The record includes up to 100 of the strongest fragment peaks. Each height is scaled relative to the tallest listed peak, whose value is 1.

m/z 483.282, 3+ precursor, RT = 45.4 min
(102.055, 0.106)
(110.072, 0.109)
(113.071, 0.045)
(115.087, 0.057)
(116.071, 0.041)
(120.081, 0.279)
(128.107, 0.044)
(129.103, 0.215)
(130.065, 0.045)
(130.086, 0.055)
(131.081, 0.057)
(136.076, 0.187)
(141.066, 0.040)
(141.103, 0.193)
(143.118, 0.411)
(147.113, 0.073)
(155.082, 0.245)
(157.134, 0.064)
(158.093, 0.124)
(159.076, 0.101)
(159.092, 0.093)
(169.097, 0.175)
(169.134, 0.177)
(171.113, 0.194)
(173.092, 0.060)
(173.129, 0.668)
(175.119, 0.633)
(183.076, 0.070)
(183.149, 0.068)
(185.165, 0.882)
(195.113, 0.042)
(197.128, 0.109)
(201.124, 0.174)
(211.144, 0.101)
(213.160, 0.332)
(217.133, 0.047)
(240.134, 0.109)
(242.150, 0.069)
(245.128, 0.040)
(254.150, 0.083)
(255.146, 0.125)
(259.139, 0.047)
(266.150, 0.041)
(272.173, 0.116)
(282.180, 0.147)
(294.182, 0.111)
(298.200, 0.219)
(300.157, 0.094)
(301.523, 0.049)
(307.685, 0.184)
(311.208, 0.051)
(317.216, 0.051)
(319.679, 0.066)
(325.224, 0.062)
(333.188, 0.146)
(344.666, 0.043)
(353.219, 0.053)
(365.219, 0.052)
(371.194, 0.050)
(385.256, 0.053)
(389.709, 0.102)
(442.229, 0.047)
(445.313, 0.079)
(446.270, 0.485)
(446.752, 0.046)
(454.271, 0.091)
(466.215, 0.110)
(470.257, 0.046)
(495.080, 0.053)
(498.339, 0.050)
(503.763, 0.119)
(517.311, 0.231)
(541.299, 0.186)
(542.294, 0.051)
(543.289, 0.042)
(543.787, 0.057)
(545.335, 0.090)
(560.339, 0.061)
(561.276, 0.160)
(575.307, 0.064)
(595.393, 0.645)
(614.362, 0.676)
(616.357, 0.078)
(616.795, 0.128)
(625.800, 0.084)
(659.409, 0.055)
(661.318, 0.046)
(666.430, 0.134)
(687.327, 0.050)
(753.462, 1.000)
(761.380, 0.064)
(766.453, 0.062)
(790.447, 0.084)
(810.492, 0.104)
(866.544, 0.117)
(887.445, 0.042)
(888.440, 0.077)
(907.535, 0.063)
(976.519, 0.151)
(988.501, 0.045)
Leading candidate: AVADLAPPVPAAVTR [very high, 99%]
PTMs: none; Elemental formula: C65H110N18O19; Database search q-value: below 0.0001; Taxon: Streptomyces peucetius; Neutral mass: 1446.824 Da
Marked peaks:
m/z 175.119: y1
m/z 446.270: y4
m/z 517.311: y5
m/z 614.362: y6
m/z 307.685: y6²⁺
m/z 810.492: y8
m/z 907.535: y9
m/z 454.271: y9²⁺
m/z 171.113: b2
m/z 242.150: b3
m/z 470.257: b5
m/z 541.299: b6
m/z 158.093: y1-NH3
m/z 259.139: y2-NH3
m/z 143.118: a2
m/z 240.134: int PAA
m/z 266.150: int APP
m/z 282.180: int LAP
m/z 294.182: int PPV
m/z 300.157: int ADL
m/z 365.219: int APPV
m/z 371.194: int ADLA

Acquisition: Derived from Streptomyces peucetius subsp. caesius. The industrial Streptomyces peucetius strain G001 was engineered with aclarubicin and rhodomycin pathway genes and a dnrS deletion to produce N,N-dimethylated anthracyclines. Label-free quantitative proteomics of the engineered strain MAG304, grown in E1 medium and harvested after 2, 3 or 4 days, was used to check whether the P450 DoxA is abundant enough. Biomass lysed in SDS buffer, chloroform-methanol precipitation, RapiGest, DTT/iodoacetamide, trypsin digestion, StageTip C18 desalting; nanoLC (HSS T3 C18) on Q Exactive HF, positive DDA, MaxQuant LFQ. Protease: trypsin. Recorded with HCD fragmentation (instrument: Q Exactive HF).